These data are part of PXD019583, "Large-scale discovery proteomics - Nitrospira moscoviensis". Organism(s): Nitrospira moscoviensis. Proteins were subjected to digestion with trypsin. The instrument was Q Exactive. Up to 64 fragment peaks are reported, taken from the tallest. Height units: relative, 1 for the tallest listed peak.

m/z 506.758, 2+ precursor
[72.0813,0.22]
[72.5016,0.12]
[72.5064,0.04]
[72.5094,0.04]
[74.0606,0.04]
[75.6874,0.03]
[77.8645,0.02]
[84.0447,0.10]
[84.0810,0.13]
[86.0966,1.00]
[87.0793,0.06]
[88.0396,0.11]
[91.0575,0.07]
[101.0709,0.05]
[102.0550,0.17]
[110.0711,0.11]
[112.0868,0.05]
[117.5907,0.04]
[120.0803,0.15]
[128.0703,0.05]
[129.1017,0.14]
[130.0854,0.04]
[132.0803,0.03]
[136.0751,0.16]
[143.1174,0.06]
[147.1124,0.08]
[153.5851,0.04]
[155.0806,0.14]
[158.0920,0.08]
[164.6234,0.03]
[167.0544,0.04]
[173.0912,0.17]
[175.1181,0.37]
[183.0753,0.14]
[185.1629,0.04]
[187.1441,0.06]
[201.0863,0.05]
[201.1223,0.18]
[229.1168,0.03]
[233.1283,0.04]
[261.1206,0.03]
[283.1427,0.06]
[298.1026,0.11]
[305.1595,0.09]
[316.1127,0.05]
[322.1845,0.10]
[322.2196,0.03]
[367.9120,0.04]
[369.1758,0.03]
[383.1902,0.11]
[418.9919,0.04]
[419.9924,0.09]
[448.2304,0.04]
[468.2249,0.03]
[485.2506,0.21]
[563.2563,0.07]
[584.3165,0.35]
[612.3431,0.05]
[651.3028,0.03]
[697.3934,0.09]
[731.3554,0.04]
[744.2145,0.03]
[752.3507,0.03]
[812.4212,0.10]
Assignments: y1 +R at 175.1181; y2 +F at 322.1845; y3 +Y at 485.2506; y4 +V at 584.3165; y5 +I at 697.3934; y6 +D at 812.4212; b2 +EA at 201.0863; b3 +D at 316.1127; y1-NH3 at 158.0920; y2-NH3 at 305.1595; y3-NH3 at 468.2249; b2-H2O at 183.0753; b3-H2O at 298.1026; a1 at 102.0550; a2 at 173.0912; int. DI-CO at 201.1223; int. DI at 229.1168; imm(V) at 72.0813; imm(E-H2O) at 84.0447; imm(L/I) at 86.0966; imm(D) at 88.0396; imm(R-NH3) at 112.0868; imm(F) at 120.0803; imm(Y) at 136.0751
First choice: EADIVYFR [99%]
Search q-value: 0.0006 | Protein: Ribosome-binding ATPase YchF (ychF, A0A0K2G823) | Species: Nitrospira moscoviensis | Measured neutral mass: 1011.501 Da | Residues the ladder does not order: E1-A2